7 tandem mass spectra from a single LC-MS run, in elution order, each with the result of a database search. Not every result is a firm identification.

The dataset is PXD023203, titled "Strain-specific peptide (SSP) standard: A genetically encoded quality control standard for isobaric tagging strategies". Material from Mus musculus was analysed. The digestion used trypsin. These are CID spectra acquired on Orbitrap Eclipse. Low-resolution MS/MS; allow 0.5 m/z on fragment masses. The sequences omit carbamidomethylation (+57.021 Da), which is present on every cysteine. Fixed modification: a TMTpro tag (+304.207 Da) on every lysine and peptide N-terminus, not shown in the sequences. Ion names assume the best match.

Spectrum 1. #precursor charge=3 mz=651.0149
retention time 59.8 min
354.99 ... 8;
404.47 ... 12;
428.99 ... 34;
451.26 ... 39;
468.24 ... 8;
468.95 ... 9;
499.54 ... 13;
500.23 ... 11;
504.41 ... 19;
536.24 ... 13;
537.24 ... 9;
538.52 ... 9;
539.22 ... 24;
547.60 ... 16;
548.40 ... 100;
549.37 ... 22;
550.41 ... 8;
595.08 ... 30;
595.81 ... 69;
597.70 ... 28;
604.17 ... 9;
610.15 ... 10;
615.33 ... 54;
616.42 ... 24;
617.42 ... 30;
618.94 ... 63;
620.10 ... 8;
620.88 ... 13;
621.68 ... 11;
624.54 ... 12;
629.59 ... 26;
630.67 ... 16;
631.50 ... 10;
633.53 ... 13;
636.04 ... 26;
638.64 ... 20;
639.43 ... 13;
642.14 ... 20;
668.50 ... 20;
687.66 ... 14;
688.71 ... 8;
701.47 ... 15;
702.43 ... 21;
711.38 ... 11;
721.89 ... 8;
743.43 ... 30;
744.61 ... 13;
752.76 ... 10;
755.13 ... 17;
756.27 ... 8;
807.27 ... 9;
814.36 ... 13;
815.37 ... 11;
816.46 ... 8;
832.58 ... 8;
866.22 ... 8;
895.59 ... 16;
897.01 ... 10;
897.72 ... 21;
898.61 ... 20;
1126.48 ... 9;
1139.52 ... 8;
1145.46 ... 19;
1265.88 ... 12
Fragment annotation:
615.33: y5
743.43: y6 +Q
428.99: y7(2+) +L
354.99: b3(2+) +M[Oxidation]QQ
807.27: b4 +V
668.50: b9(2+)
500.23: y4-H2O
616.42: y5 isotope
744.61: y6 isotope
Leading candidate: M[Oxidation]QQVEASLQPETLR at M+1 (85%)
Modifications: oxidation on M1
Molecular formula: C76[13C]7H141N21[15N]2O28S
Precursor neutral mass: 1950.023 Da (M+1 peak)

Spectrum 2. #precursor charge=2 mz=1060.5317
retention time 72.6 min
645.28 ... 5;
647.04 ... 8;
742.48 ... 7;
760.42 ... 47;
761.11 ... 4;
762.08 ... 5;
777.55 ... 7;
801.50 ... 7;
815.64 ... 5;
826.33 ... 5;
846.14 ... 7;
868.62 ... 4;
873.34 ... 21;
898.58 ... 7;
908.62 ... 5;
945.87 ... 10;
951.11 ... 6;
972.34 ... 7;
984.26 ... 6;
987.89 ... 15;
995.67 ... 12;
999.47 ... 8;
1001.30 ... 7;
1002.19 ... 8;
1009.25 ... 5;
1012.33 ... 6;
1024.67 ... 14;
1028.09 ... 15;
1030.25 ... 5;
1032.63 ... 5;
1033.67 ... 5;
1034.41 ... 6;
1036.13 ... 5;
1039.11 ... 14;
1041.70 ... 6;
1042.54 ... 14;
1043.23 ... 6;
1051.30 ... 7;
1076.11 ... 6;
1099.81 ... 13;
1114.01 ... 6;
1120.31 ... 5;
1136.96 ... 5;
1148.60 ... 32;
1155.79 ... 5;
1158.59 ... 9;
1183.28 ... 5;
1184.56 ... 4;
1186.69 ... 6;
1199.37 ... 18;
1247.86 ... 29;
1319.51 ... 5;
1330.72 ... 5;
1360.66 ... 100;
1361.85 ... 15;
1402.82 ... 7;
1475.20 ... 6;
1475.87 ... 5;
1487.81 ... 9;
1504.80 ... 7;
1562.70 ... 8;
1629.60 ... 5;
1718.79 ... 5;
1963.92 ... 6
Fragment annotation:
873.34: y9
1148.60: y11 +FQ
1360.66: y13 +PD
1475.87: y14 +D
1562.70: y15 +S
1718.79: y17 +VG
645.28: b4
760.42: b5 +D
972.34: b7 +PD
1247.86: b9 +FQ
742.48: b5-H2O
1361.85: y13 isotope
Leading candidate: PVGSDPDFQPELSGAGSR (90%)
Modifications: only the fixed ones
Molecular formula: C85[13C]7H143N23[15N]2O32
Precursor neutral mass: 2119.049 Da

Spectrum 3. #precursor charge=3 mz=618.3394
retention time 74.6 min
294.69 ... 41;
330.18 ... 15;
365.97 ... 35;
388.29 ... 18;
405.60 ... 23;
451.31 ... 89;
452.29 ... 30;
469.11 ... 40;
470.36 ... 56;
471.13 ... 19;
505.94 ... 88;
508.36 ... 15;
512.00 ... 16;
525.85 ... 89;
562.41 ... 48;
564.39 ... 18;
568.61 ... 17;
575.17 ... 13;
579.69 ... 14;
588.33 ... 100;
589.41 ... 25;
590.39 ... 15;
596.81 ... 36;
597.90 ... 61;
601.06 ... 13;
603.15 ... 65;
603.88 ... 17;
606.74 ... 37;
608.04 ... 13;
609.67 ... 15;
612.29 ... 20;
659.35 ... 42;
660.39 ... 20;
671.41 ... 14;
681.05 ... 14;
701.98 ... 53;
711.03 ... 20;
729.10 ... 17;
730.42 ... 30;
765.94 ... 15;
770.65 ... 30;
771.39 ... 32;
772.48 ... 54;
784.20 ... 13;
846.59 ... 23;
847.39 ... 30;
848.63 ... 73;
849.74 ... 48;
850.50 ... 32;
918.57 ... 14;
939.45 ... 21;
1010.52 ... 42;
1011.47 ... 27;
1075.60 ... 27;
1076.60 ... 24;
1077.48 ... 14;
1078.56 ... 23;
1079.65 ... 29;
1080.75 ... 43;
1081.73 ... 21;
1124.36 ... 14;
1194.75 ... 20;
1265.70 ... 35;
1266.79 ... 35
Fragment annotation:
451.31: y1 +K
588.33: y2 +H
294.69: y2(2+)
659.35: y3 +A
330.18: y3(2+)
730.42: y4 +A
365.97: y4(2+)
939.45: b5
470.36: b5(2+)
1010.52: b6 +A
505.94: b6(2+)
562.41: b7(2+) +L
1194.75: b8 +A
597.90: b8(2+)
1265.70: b9 +A
701.98: b10(2+) +H
452.29: y1 isotope
589.41: y2 isotope
1011.47: b6 isotope
1266.79: b9 isotope
Leading candidate: S[Formyl]NFEEALAAHK (85%)
Modifications: formylation on S1
Molecular formula: C70[13C]14H131N17[15N]4O25
Precursor neutral mass: 1851.996 Da

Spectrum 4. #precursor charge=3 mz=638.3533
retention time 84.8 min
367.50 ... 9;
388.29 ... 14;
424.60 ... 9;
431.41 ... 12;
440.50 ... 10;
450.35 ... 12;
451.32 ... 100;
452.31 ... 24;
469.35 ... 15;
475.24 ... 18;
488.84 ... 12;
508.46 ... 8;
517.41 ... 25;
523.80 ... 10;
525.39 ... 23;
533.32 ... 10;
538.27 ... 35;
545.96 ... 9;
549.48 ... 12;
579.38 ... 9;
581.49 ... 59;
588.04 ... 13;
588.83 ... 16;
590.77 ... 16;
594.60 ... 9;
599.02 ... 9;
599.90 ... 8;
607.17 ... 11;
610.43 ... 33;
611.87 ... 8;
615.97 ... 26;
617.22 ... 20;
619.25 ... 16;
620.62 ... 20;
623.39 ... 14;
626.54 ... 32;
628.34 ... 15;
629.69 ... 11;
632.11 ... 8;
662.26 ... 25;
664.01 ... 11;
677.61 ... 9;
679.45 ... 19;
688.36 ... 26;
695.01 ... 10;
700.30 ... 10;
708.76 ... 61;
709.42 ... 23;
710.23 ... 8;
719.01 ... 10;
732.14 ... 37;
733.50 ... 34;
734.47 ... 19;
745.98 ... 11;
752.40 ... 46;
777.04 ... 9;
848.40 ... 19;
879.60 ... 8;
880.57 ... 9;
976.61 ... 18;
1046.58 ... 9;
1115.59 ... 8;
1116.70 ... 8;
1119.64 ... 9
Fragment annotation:
451.32: y1 +K
752.40: y3 +S[Formyl]W
880.57: y4 +Q
469.35: y5(2+) +G
533.32: y6(2+) +Q
590.77: y7(2+) +D
626.54: y8(2+) +A
549.48: b2 +ML
733.50: b4 +LA
848.40: b5 +D
976.61: b6 +Q
488.84: b6(2+)
517.41: b7(2+) +G
581.49: b8(2+) +Q
732.14: b10(2+) +S[Formyl]W
452.31: y1 isotope
734.47: b4 isotope
Leading candidate: MLLADQGQS[Formyl]WK (90%)
Modifications: formylation on S9
Molecular formula: C73[13C]14H139N17[15N]4O24S
Precursor neutral mass: 1912.038 Da

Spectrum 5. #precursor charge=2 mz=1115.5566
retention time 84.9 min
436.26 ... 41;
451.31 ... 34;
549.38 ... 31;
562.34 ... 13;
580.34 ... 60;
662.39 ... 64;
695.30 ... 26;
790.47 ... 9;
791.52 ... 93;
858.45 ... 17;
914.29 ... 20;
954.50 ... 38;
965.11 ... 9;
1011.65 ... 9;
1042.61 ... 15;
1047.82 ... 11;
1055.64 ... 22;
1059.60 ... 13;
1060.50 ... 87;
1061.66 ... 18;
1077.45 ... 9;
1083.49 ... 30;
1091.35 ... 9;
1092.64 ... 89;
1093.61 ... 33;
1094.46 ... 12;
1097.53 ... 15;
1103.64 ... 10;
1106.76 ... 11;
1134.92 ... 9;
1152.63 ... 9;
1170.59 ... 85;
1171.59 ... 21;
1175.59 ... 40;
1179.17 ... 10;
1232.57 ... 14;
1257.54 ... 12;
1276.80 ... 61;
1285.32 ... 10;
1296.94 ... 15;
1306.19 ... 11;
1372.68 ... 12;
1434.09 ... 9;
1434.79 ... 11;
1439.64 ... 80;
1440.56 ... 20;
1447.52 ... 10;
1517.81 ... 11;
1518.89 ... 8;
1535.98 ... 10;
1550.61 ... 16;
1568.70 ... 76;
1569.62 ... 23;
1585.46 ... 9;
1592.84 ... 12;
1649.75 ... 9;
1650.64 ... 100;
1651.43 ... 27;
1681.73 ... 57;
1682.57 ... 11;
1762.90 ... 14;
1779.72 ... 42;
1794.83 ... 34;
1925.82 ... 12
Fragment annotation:
451.31: y1 +K
580.34: y2 +E
695.30: y3 +D
858.45: y4 +Y
1060.50: y6 +SS[Formyl]
1175.59: y7 +D
1276.80: y8 +T
1439.64: y9 +Y
1568.70: y10 +E
1681.73: y11 +L
1794.83: y12 +L
436.26: b1 +M
549.38: b2 +L
662.39: b3 +L
791.52: b4 +E
954.50: b5 +Y
1055.64: b6 +T
1170.59: b7 +D
1257.54: b8 +S
1372.68: b9 +S[Formyl]
1650.64: b11 +YD
1779.72: b12 +E
562.34: y2-H2O
1550.61: y10-H2O
1152.63: b7-H2O
1106.76: prec-H2O(2+)
1061.66: y6 isotope
1171.59: b7 isotope
1440.56: y9 isotope
1569.62: y10 isotope
1682.57: y11 isotope
Leading candidate: MLLEYTDSS[Formyl]YDEK (60%); or MLLEYTDS[Formyl]SYDEK (30%)
These differ only in where the modification sits.
Precursor neutral mass: 2229.099 Da

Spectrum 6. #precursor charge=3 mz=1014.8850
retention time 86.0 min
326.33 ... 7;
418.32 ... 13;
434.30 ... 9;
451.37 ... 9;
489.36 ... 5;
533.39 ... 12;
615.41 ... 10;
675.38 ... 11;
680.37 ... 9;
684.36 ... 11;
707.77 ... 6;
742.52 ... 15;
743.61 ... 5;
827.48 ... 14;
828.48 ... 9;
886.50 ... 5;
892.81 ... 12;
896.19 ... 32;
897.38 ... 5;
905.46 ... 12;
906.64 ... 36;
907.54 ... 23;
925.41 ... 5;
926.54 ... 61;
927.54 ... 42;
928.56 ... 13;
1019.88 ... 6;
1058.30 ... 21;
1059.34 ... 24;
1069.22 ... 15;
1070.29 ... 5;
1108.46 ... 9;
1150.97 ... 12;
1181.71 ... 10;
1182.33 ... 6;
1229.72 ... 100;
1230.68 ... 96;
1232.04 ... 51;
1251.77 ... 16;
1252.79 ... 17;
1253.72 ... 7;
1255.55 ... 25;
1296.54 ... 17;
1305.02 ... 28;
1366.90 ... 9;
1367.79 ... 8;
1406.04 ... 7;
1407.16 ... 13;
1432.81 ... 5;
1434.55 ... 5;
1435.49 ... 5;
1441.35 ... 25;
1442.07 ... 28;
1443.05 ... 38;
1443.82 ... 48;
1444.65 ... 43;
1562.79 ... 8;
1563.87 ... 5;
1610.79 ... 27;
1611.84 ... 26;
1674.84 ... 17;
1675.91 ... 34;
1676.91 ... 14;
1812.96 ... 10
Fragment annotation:
451.37: y1 +K
742.52: y3 +YQ
905.46: y4 +Y
684.36: y8(2+)
896.19: y11(2+) +YFL
1108.46: y15(2+)
1181.71: y16(2+) +F
1255.55: y17(2+) +F
1305.02: y18(2+) +V
434.30: b1 +E
533.39: b2 +V
680.37: b3 +F
827.48: b4 +F
926.54: b5 +V
1251.77: b8 +PLD
707.77: b9(2+) +Y
1674.84: b11 +FL
906.64: b12(2+) +H
1019.88: b14(2+) +PQ[Deamidated]
1069.22: b15(2+) +V
1150.97: b16(2+) +Y
1232.04: b17(2+) +Y
1296.54: b18(2+) +Q
1610.79: y10-NH3
743.61: y3 isotope
828.48: b4 isotope
927.54: b5 isotope
1611.84: y10-NH3 isotope
Leading candidate: EVFFVPLDYFLHPQ[Deamidated]VYYQK at M+1 (90%)
Modifications: deamidation on Q14
Molecular formula: C138[13C]14H215N25[15N]4O36
Precursor neutral mass: 3041.633 Da (M+1 peak)

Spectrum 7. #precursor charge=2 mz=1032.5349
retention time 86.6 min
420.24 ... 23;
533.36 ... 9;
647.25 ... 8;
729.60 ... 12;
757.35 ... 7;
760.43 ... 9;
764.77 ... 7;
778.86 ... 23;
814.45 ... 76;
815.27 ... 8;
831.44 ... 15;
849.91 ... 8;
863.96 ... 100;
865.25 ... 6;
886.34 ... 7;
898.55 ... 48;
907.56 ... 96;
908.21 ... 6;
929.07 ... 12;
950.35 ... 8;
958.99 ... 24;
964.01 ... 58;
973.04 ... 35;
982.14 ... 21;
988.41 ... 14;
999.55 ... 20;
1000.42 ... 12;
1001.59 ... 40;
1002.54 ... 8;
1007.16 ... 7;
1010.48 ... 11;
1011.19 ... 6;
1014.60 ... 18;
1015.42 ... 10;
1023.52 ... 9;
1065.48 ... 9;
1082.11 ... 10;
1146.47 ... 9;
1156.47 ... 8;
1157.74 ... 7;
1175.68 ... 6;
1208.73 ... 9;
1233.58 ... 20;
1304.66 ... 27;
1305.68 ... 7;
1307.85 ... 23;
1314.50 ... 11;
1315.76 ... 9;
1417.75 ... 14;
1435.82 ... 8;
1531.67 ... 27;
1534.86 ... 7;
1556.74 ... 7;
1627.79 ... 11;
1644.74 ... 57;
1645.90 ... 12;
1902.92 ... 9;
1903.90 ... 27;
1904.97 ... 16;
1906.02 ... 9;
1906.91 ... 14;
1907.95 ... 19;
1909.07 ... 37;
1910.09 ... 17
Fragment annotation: no assignments
Leading candidate: none found
Precursor neutral mass: 2063.055 Da